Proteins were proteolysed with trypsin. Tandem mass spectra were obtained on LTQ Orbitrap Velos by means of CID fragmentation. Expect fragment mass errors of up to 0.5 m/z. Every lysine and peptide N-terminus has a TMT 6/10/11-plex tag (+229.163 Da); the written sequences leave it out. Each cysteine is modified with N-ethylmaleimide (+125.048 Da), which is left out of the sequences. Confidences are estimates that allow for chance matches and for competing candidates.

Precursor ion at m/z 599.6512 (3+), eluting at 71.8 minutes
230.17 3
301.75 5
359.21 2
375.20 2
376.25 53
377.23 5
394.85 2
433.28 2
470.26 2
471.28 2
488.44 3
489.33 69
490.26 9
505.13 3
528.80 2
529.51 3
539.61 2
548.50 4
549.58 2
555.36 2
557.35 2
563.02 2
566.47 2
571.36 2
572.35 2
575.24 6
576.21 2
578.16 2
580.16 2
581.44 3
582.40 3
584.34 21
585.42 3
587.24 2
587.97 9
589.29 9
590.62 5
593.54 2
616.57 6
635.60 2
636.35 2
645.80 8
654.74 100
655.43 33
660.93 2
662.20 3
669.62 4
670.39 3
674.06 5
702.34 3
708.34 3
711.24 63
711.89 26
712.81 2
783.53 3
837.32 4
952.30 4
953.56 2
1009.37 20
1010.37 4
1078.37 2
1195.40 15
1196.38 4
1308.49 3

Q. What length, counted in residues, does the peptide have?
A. It contains 10 residues.

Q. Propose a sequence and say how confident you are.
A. SCYEDGWLIK (99%)

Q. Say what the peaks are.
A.
301.75,y3++
376.25,y1
377.23,y1 M+1
471.28,y2-H2O
489.33,y2
490.26,y2 M+1
505.13,b6++
584.34,y3-H2O
589.29,b7-H2O++
645.80,b8-H2O++
654.74,b8++
702.34,b9-H2O++
708.34,b3
711.24,b9++
837.32,b4
952.30,b5
1009.37,b6
1010.37,b6 M+1
1195.40,b7
1196.38,b7 M+1
1308.49,b8

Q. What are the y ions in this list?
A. y1, y2 and y3.

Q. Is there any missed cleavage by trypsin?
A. The peptide contains none.

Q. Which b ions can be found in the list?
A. b3, b4, b5, b6, b7, b8 and b9.

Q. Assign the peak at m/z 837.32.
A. The peak at m/z 837.32 comes from b4, that is, the first 4 residues (SCYE), charge 1+.